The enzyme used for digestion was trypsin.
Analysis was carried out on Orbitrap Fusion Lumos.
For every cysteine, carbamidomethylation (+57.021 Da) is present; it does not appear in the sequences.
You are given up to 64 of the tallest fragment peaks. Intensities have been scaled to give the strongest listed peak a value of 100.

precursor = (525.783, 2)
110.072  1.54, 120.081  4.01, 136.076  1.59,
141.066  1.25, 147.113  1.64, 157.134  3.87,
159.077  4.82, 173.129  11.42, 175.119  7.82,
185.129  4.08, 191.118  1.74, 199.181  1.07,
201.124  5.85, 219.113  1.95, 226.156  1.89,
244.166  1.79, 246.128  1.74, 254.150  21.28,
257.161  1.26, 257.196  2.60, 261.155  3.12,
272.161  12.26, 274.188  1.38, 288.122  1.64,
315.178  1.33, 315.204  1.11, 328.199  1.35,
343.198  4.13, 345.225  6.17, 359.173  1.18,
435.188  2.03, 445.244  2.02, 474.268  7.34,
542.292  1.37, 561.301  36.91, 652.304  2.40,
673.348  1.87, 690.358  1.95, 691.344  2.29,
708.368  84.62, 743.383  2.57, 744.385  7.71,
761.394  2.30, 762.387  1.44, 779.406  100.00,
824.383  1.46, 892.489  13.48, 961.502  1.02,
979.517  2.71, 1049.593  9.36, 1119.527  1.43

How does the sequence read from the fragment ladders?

Converting the precursor at m/z 525.783 (2+) to neutral mass gives 1049.551 Da.

With water plus a proton (19.018) as the starting point, the y ladder from the C-terminus reads:
y1 175.119: +156.101 = R
y2 274.188: +99.069 = V
y3 345.225: +71.037 = A
y4 474.268: +129.043 = E
y5 561.301: +87.033 = S
y6 708.368: +147.067 = F
y7 779.406: +71.038 = A
y8 892.489: +113.083 = L/I
y9 979.517: +87.028 = S
From the last y ion up to MH+: 71.04 = A

b ladder, read from the N-terminal end, beginning with a proton (1.007):
b2 159.077: +158.070 = a gap (could be A + S, or G + T, in either order)
b3 272.161: +113.084 = L/I
b4 343.198: +71.037 = A

Record: peptide ASIAFSEAVR, matched; mass 1049.551 Da, calculated. These steps cannot tell L from I.

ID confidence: confident
Fragment ions: immonium F = 120.081, b2-H2O = 141.066, internal IA-CO = 157.134, b2 = 159.077, internal SI-CO = 173.129, y1 = 175.119, internal IA = 185.129, internal AF-CO = 191.118, internal SI = 201.124, internal AF = 219.113, a3 = 244.166, b3-H2O = 254.150, y2-NH3 = 257.161, b3 = 272.161, y2 = 274.188, internal SEA = 288.122, a4 = 315.204, y3-NH3 = 328.199, b4 = 343.198, y3 = 345.225, internal AFSE = 435.188, y4 = 474.268, y5 = 561.301, y6-H2O = 690.358, y6-NH3 = 691.344, y6 = 708.368, y7-H2O = 761.394, y7-NH3 = 762.387, y7 = 779.406, y8 = 892.489, y9 = 979.517